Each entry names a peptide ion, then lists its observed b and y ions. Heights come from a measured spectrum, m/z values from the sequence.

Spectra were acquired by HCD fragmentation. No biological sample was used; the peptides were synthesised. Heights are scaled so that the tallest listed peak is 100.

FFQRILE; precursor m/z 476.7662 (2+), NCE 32
295.144 9 b2
329.698 1 y5²⁺
423.203 5 b3
530.330 51 y4
658.388 100 y5
805.472 31 b6

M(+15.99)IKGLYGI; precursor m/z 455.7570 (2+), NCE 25
132.102 55 y1
189.123 100 y2
261.127 9 b2
352.187 14 y3
361.699 2 b6²⁺
389.222 3 b3
390.210 7 b7²⁺
446.243 5 b4
559.327 40 b5
650.387 25 y6
722.391 65 b6
763.471 5 y7
779.412 61 b7

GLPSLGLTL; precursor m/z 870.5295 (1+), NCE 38
132.102 2 y1
171.113 21 b2
233.150 32 y2
268.166 10 b3
346.234 1 y3
355.198 100 b4
403.255 1 y4
468.282 20 b5
516.339 2 y5
525.303 10 b6
638.387 2 b7
700.424 6 y7

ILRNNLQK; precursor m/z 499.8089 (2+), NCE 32
147.113 63 y1
275.171 17 y2
306.185 8 b5²⁺
362.727 6 b6²⁺
443.267 12 y7²⁺
611.362 77 b5
616.341 5 y5
724.446 98 b6
772.442 18 y6
852.505 100 b7

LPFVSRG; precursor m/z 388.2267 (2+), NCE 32
211.144 4 b2
232.140 1 y2
319.172 13 y3
331.685 42 y6²⁺
418.241 55 y4
565.309 100 y5
662.362 30 y6

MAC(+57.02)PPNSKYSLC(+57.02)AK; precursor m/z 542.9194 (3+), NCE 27
147.113 2 y1
203.085 10 b2
218.150 2 y2
363.116 11 b3
378.181 2 y3
535.769 1 y9²⁺
578.297 2 y5
584.295 13 y10²⁺
632.821 100 y11²⁺
712.837 38 y12²⁺
741.360 5 y6
748.355 20 y13²⁺
956.487 1 y8
1167.583 3 y10
1264.635 2 y11

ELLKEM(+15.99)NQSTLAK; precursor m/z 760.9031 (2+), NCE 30
147.113 11 y1
218.150 16 y2
243.134 21 b2
331.234 6 y3
356.218 3 b3
432.282 4 y4
484.313 2 b4
519.314 4 y5
583.298 18 y10²⁺
613.356 5 b5
639.840 19 y11²⁺
647.372 2 y6
696.382 6 y12²⁺
760.391 38 b6
761.415 100 y7
908.451 8 y8
1037.493 18 y9
1165.588 9 y10
1190.572 2 b10
1278.672 3 y11
1374.693 2 b12

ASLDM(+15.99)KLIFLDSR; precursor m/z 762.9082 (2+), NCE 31
159.076 7 b2
175.119 16 y1
262.151 100 y2
377.178 14 y3
387.187 13 b4
490.262 14 y4
534.223 6 b5
569.818 19 y9²⁺
627.332 17 y10²⁺
637.330 50 y5
662.318 4 b6
683.874 8 y11²⁺
727.390 9 y12²⁺
750.414 62 y6
775.402 15 b7
863.499 57 y7
888.486 10 b8
991.594 22 y8
1035.554 5 b9
1138.629 7 y9
1253.656 6 y10
1263.665 10 b11
1350.697 3 b12

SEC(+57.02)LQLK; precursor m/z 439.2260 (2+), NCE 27
147.113 11 y1
217.082 31 b2
260.197 15 y2
331.189 9 y5²⁺
377.113 8 b3
388.255 12 y3
490.197 2 b4
501.340 25 y4
661.370 100 y5
790.413 7 y6

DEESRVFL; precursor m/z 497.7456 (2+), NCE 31
132.102 23 y1
245.077 35 b2
279.170 15 y2
309.130 5 b5²⁺
374.119 3 b3
534.340 6 y4
617.253 27 b5
621.372 50 y5
716.321 27 b6
750.414 100 y6
863.389 13 b7
879.457 2 y7

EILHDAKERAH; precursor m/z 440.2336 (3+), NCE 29
156.077 29 y1
192.111 2 y3²⁺
227.114 4 y2
243.134 12 b2
256.632 2 y4²⁺
320.680 13 y5²⁺
356.198 83 y6²⁺
383.215 7 y3
413.712 64 y7²⁺
482.241 100 y8²⁺
493.277 5 b4
512.258 31 y4
538.783 88 y9²⁺
546.793 2 b9²⁺
582.312 24 b10²⁺
595.325 8 y10²⁺
608.304 5 b5
640.353 8 y5
711.390 15 y6
826.417 30 y7

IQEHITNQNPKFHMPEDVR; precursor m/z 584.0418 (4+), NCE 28
175.119 12 y1
242.150 17 b2
274.187 83 y2
308.158 64 y5²⁺
371.193 5 b3
373.679 14 y6²⁺
389.214 5 y3
508.251 5 b4
518.257 12 y4
529.939 12 b13³⁺
537.928 19 y13³⁺
573.619 5 b14³⁺
579.790 12 y9²⁺
609.305 5 y15³⁺
615.310 100 y5
621.336 5 b5
628.316 21 y10²⁺
654.992 5 y16³⁺
687.327 33 b17³⁺
698.006 17 y17³⁺
746.350 12 y6
794.405 64 b13²⁺
806.388 45 y13²⁺
836.426 5 b7
856.912 5 y14²⁺
859.925 24 b14²⁺
913.454 5 y15²⁺
964.485 5 b8

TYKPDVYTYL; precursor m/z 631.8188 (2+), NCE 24
132.102 15 y1
265.118 27 b2
295.165 76 y2
393.213 7 b3
396.213 11 y3
434.216 3 b7²⁺
484.740 25 b8²⁺
559.276 6 y4
566.271 5 b9²⁺
605.293 3 b5
704.361 35 b6
867.425 43 b7
870.424 10 y7
968.472 100 b8
998.519 16 y8
1131.536 26 b9

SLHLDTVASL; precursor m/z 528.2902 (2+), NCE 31
110.071 10 Imm-H
132.102 74 y1
201.123 19 b2
219.134 100 y2
290.171 10 y3
338.182 17 b3
383.708 4 b7²⁺
419.227 10 b8²⁺
451.266 11 b4
462.743 7 b9²⁺
490.287 5 y5
566.293 12 b5
667.341 30 b6
766.409 33 b7
837.446 51 b8
924.479 18 b9